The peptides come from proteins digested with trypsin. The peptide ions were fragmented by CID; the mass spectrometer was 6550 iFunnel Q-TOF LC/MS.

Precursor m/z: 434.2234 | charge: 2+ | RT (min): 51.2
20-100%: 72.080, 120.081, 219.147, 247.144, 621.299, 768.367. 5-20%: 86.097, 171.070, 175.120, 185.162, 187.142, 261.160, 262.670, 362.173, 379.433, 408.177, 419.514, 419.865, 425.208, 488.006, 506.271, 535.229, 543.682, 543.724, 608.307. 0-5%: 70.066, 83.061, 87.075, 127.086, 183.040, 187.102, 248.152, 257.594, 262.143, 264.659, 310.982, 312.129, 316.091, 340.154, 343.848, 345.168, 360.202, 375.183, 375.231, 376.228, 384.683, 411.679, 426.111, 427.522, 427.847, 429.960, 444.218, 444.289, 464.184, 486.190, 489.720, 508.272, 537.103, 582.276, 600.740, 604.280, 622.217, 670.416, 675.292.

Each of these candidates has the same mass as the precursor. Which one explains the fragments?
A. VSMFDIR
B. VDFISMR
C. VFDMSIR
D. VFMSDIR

The answer is C, VFDMSIR.

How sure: fairly confident
Fragment matches:
immonium V: 72.080
immonium L/I: 86.097
immonium F: 120.081
y1: 175.120
a2: 219.147
b2: 247.144
b3: 362.173
y3: 375.231
y6^2+: 384.683
p-H2O^2+: 425.208
y4: 506.271
y5-NH3: 604.280
y5: 621.299
y6: 768.367